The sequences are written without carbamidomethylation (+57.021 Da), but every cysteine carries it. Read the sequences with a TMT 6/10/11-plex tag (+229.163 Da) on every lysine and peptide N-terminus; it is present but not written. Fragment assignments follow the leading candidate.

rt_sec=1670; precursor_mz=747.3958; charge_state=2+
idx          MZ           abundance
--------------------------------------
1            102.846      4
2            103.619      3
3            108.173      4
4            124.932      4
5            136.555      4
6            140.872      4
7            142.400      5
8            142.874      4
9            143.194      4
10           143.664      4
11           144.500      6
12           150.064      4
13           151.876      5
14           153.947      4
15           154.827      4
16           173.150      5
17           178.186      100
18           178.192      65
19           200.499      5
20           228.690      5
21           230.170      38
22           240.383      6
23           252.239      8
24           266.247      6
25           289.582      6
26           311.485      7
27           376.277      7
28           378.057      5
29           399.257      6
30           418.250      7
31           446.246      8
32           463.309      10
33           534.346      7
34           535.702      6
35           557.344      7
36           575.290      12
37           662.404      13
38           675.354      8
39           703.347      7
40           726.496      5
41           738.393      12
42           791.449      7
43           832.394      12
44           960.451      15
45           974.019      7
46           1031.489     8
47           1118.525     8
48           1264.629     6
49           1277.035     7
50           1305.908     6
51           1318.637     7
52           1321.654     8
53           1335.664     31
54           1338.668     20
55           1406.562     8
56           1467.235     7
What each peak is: tag ion 230.170, y1 376.277, a2 418.250, b2 446.246, y2 463.309, y3 534.346, b3 575.290, y4 662.404, a4 675.354, b4 703.347, precursor-H2O^2+ 738.393, y5 791.449, b5 832.394, b6 960.451, b7 1031.489, b8 1118.525
Top candidate: SEEQEQASK
Chance of being right: 0.99
Also possible: none
PTMs: only the fixed ones
Calculated mass: 1492.7775 Da
Precursor mass error: -0.3 ppm
Share of listed intensity explained: 30%
Backbone bonds with an ion: 7 of 8
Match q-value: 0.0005
Protein: Ankyrin-1 (ANK1, P16157)
Protein's organism: Homo sapiens
Order not fixed by the main ion series: S1-E2

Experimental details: Derived from Homo sapiens. Proteins were cut into peptides with trypsin. Spectra from Q Exactive, fragmentation method HCD.